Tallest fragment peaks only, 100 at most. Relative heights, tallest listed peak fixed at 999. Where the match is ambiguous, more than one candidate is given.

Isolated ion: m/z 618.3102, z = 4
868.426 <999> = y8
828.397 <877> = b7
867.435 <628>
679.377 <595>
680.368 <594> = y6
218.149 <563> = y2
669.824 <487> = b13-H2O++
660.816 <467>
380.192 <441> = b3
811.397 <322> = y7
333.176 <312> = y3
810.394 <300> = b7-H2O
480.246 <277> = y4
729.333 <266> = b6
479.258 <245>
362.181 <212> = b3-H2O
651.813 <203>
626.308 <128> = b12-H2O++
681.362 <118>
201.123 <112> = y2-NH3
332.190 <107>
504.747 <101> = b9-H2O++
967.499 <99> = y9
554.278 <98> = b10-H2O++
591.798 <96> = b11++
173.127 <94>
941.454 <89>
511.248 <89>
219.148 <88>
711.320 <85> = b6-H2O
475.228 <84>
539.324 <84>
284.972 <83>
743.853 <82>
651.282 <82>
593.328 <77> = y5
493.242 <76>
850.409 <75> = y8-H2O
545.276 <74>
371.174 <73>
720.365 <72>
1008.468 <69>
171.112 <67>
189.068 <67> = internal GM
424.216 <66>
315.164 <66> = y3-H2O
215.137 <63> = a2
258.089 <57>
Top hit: ELHPDHVPTVGSSFVGMSLFN(+0.98)AK [0.98]
PTMs: deamidation on N21; Backbone bonds with an ion: 12 of 22; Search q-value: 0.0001; Observed mass: 2469.212 Da; Residues the ladder does not order: E1-H3, P4-H6, P8-G11, S12-F14, A22-K23

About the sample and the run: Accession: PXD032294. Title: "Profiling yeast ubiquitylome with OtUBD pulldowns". This sample is of Saccharomyces cerevisiae origin. Recorded for this sample: material: whole cell lysate, affinity pulldown eluate; medium: YPD; time: mid-exponential phase. The protein sample was treated with trypsin for digestion. What were the spectra measured on? Q Exactive.